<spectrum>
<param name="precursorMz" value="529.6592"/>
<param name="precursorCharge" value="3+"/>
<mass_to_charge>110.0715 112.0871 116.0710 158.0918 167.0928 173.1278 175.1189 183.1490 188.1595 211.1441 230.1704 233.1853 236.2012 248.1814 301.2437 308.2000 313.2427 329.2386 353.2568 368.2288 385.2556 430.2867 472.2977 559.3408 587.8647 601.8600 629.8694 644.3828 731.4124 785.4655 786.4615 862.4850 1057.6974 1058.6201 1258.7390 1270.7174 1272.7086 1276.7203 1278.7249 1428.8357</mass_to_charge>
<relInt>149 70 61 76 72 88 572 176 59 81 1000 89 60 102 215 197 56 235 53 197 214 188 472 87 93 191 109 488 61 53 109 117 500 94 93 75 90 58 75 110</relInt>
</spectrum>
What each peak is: imm(R-NH3) = 112.09 | y1-NH3 = 158.09 | y1 = 175.12 | PI-CO internal = 183.15 | PI internal = 211.14 | tag ion = 230.17 | a1 = 301.24 | b1 = 329.24 | y3-NH3 = 368.23 | y3 = 385.26 | b2 = 430.29 | y6^2+ = 472.30 | SNK(tmt) internal = 559.34 | b7^2+ = 601.86 | y9^2+ = 629.87 | b4 = 644.38 | b5 = 731.41 | y7 = 1058.62 | y9 = 1258.74
Putative peptide: (tmt)-VTVDSNK(tmt)PIR
Estimated confidence: 99%
PTMs: a TMT 6/10/11-plex tag on the N-terminus and a TMT 6/10/11-plex tag on K7; Calculated monoisotopic mass: 1585.9557 Da; Precursor mass error: +0.0 ppm; Share of listed intensity explained: 67%; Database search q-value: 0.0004; Organism: Homo sapiens; Peptide ends: one end was not made by the enzyme; Order not fixed by the main ion series: N6-K7, P8-I9

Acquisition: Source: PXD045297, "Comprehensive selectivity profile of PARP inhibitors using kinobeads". The specimen is from Homo sapiens. Sample conditions: material: lysate mix of HEK293, K-562, HepG2 cells and placenta; method: kinobeads pull-down, TMT labelled. Protease used: trypsin.